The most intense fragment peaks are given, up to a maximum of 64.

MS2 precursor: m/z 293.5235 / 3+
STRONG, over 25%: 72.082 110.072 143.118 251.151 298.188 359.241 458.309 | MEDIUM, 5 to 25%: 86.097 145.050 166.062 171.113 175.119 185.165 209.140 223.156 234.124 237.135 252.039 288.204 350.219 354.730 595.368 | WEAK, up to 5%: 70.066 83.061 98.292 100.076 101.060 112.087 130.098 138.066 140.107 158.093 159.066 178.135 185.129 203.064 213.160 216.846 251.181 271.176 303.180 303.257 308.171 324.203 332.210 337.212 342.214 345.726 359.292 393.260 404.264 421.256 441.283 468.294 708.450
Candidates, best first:
- AVLHVALR - secure, 99%
Mods: none
Molecular formula: C40H71N13O9
Error: -1.2 ppm
Share of listed intensity explained: 89%
Protein match: Glucose-6-phosphate isomerase (GPI, P06744)
Residues: 97-104
Organism: Homo sapiens
Neutral mass: 877.549 Da
Residues whose order the peaks leave open: none
Fragment annotation:
175.119	y(1)
288.204	y(2)
359.241	y(3)
458.309	y(4)
595.368	y(5)
298.188	y(5)++
708.450	y(6)
354.730	y(6)++
404.264	y(7)++
171.113	b(2)
421.256	b(4)
158.093	y(1)-NH3
271.176	y(2)-NH3
342.214	y(3)-NH3
441.283	y(4)-NH3
143.118	a(2)
393.260	a(4)
185.129	AL internal
185.165	VL-CO internal
209.140	HV-CO internal
213.160	VL internal
223.156	LH-CO internal
237.135	HV internal
251.151	LH internal
308.171	HVA internal
350.219	VLH internal
72.082	Imm-V
86.097	Imm-L/I
110.072	Imm-H
112.087	Imm-R-NH3

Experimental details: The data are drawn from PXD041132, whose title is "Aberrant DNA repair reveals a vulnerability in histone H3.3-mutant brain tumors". Biological source: Homo sapiens. Recorded for this sample: strain: U2OS; material: cells (histone gel bands from total extract). Proteins were digested with trypsin. Acquisition: HCD on Q Exactive HF.